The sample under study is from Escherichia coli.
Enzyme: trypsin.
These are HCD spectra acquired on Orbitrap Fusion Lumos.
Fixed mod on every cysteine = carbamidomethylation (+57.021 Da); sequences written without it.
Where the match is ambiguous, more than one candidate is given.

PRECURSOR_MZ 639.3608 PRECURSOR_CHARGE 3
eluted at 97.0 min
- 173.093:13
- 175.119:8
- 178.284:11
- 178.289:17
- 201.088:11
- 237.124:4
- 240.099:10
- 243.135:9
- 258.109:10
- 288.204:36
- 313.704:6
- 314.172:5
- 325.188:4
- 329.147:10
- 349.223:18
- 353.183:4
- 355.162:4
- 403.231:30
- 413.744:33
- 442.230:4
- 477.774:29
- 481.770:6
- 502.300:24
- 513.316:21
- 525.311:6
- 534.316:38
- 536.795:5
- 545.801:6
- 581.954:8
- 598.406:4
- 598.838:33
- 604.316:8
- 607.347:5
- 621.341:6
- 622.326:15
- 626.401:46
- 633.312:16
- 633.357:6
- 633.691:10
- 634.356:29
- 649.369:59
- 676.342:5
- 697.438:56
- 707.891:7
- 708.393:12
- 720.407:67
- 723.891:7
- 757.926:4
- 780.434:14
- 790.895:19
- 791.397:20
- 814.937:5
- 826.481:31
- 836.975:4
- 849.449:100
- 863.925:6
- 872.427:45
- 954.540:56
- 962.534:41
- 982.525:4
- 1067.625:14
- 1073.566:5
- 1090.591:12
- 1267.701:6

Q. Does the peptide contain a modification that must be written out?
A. No, there is none to report.

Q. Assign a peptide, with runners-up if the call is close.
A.
1. RAATILAEQLEAFVDLR (99%)

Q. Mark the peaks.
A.
ion	m/z
y1	175.119
y2	288.204
y3	403.231
y4	502.300
y5	649.369
y5++	325.188
y6	720.407
y7	849.449
y8	962.534
y8++	481.770
y9	1090.591
y9++	545.801
b5	513.316
b6	626.401
b6++	313.704
b7	697.438
b7++	349.223
b8	826.481
b8++	413.744
b9	954.540
b9++	477.774
b10	1067.625
b10++	534.316
b11++	598.838
b12	1267.701
b12++	634.356
b13++	707.891
b15++	814.937
y9-NH3	1073.566
y9-H2O++	536.795
b10-H2O++	525.311
a6	598.406
precursor-H2O+++	633.357
precursor-NH3+++	633.691
AT internal	173.093
AE internal	201.088
EQ-H2O internal	240.099
LE internal	243.135
EQ internal	258.109
LAE internal	314.172
AEQ internal	329.147
LAEQ internal	442.230

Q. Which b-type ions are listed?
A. b5, b6, b7, b8, b9, b10, b11, b12, b13 and b15.